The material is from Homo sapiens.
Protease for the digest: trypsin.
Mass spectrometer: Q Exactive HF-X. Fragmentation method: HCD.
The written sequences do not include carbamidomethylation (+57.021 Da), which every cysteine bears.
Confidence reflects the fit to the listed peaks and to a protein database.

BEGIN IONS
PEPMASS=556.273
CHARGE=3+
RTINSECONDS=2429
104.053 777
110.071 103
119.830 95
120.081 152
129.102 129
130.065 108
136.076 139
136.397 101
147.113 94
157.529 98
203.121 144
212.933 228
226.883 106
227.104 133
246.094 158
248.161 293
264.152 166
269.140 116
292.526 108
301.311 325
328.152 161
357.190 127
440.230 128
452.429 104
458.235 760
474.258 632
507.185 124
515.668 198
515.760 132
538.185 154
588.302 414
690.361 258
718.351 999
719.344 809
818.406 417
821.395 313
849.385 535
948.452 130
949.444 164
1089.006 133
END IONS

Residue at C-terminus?
K, lysine.

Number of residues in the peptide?
A total of 14 residues.

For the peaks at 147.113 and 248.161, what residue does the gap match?
A difference of 101.048 is observed; it matches threonine (T), residue mass 101.048.

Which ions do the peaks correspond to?
ion	m/z
immonium M	104.053
y1-H2O	129.102
immonium Y	136.076
y1	147.113
internal-PE	227.104
y2	248.161
b5-H2O^2	269.140
internal-ETP	328.152
b3	357.190
b4-H2O	440.230
b4	458.235
y4	474.258
y5	588.302
a6	690.361
b6	718.351
y6	719.344
y7	818.406
a7	821.395
b7	849.385
b8	948.452
y8	949.444

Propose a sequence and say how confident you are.
RAETPYMVMNPETK, very strong

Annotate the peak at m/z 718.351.
The ion observed at m/z 718.351 is b6. It represents the first 6 residues (RAETPY), charge 1+.